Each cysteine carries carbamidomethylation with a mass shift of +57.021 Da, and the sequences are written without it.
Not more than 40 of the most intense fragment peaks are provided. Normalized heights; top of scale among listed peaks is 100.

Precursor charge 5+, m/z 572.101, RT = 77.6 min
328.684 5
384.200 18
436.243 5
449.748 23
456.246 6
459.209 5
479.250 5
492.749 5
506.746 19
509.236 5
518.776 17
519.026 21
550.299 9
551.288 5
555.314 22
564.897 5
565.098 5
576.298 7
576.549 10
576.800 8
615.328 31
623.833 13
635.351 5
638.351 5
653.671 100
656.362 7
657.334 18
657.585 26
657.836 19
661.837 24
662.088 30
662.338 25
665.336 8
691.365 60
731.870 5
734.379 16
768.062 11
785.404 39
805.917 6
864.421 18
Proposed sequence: IVN[+0.9840]GAVTELDGKPVSEFDLIDHFIAR, likely
Observed mass: 2855.469 Da
Marked peaks: 436.243 y7(2+), 550.299 y9(2+), 623.833 y10(2+), 731.870 y12(2+), 615.328 y16(3+), 653.671 y17(3+), 691.365 y18(3+), 734.379 y19(3+), 768.062 y20(3+), 456.246 b5, 555.314 b6, 656.362 b7, 785.404 b8, 805.917 b16(2+), 638.351 b7-18, 459.209 int(TELD)

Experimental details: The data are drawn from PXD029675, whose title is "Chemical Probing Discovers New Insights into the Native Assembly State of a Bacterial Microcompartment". Material from Salmonella enterica subsp. enterica serovar Typhimurium str. LT2 was analysed. Recorded for this sample: strain: LT2; treatment: DSSO cross-linker. Digestion: trypsin. MS/MS on Orbitrap Fusion Lumos, fragmentation by CID.